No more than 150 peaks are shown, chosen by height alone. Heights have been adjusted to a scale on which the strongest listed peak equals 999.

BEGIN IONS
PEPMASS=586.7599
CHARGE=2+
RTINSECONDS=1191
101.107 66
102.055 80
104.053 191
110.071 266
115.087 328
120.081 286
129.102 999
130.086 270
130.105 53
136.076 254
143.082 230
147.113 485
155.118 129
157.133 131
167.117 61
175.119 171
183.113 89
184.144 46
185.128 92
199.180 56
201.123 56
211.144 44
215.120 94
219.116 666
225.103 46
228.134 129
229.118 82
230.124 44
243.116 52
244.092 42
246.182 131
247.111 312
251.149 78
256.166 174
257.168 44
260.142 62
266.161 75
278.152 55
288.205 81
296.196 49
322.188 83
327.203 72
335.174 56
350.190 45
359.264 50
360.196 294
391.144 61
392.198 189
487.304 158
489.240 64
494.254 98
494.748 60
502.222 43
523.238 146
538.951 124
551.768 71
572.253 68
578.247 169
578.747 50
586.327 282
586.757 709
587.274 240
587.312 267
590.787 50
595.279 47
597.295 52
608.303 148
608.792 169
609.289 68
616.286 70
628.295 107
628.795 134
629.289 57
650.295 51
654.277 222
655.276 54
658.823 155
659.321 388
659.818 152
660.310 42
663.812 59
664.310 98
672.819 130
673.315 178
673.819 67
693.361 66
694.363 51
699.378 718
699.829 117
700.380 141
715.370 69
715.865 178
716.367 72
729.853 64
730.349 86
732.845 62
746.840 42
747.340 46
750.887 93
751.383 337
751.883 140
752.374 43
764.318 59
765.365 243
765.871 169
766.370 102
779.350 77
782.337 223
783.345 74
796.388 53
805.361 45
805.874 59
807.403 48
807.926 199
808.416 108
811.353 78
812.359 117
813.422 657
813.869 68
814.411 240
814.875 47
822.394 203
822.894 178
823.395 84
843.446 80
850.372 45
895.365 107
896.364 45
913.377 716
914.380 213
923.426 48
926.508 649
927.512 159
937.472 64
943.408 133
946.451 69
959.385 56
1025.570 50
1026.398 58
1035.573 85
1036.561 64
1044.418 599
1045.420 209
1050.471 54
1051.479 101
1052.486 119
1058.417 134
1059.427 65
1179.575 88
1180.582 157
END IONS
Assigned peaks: 101.107 a1+; 104.053 imm(M); 129.102 y1-H2O+; 130.086 y1-NH3+; 130.105 y1-H2O+ 13C; 147.113 y1+; 243.116 b2-NH3+; 260.142 b2+; 278.152 y2+; 335.174 y3+; 391.144 internal MMQ; 392.198 y4+; 502.222 b4-NH3+; 523.238 y5+; 578.247 p-NH3++; 578.747 p-NH3++ 13C; 586.757 p++; 654.277 y6+; 655.276 y6+ 13C; 782.337 y7+; 783.345 y7+ 13C; 895.365 b8+; 896.364 b8+ 13C; 913.377 y8+; 914.380 y8+ 13C; 1026.398 b9+; 1044.418 y9+; 1045.420 y9+ 13C
Candidate peptides: {"KMMQMMGGMK": 0.99}
PTMs: none | Molecular formula: C46H85N13O12S5 | Calculated mass: 1171.5044 Da | Intensity explained: 28% | Source protein: Signal recognition particle protein (ffh, F0RF31) | Location: 433-442 | Organism: Cellulophaga lytica | Precursor neutral mass: 1171.505 Da
Another precursor seems to contribute: M[Oxidation]VINPDVNVR (2+), giving 175.119 y1+; 247.111 b2+; 360.196 b3+; 699.378 y6+; 813.422 y7+; 926.508 y8+; 1025.570 y9+

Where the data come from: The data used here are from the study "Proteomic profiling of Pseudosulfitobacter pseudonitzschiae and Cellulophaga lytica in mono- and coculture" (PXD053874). Organisms in this study: Cellulophaga lytica and Pseudosulfitobacter pseudonitzschiae. The study examines how coculture on agar affects the proteomes of the marine bacteria Pseudosulfitobacter pseudonitzschiae SW and Cellulophaga lytica PlyA2, which interact through microbial hitchhiking. Monocultures of each strain and cocultures were grown on rich marine agar, with four biological replicate plates per condition, and analysed by label-free shotgun proteomics. Sample conditions: material: cells from agar colonies; medium: RMAR agar (1.2% agar). Protein digestion was performed with trypsin. The fragmentation method was HCD, and the measurements were made on Orbitrap Exploris 480.